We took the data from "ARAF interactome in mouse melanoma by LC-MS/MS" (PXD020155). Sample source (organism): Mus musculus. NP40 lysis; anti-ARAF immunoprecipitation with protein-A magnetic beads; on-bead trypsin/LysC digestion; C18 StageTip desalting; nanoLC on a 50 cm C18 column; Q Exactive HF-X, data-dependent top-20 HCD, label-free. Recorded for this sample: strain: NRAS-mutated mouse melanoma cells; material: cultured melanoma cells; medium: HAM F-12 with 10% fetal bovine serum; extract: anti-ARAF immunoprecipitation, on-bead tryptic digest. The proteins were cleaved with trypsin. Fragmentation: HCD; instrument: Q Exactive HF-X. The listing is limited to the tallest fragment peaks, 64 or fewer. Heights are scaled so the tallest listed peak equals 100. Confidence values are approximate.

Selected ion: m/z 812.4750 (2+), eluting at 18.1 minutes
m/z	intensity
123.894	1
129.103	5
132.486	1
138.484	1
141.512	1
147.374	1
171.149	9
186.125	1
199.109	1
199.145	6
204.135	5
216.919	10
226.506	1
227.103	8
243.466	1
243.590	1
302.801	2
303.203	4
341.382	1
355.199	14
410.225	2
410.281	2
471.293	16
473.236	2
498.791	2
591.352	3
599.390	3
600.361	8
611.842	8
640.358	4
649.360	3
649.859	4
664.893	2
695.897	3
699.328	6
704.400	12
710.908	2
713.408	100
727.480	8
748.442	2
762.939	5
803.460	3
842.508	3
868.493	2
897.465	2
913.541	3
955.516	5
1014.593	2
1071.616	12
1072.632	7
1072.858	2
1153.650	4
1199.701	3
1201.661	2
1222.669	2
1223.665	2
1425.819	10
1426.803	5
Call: VVPEKGTADKKPAVGK
Confidence: 99%
Could also be: -
Modified residues: none
Calculated monoisotopic mass: 1622.9356 Da
Intensity explained: 75%
Cleavages seen: 13 of 15
Protein match: Large ribosomal subunit protein uL4 (Rpl4, Q9D8E6)
Organism: Mus musculus
Matched peaks: y(2)+ 204.135, y(3)+ 303.203, y(5)+ 471.293, y(6)+ 599.390, y(7)+ 727.480, y(8)+ 842.508, y(9)+ 913.541, y(10)+ 1014.593, y(11)+ 1071.616, y(12)+ 1199.701, y(12)++ 600.361, y(13)++ 664.893, y(14)+ 1425.819, y(14)++ 713.408, y(15)++ 762.939, b(2)+ 199.145, b(9)+ 897.465, b(11)+ 1153.650, b(14)++ 710.908, y(1)-H2O+ 129.103, y(2)-H2O+ 186.125, y(10)-H2O++ 498.791, y(12)-H2O++ 591.352, y(14)-H2O++ 704.400, a(2)+ 171.149, prec-H2O++ 803.460, PE-CO internal 199.109, PE internal 227.103, PEK internal 355.199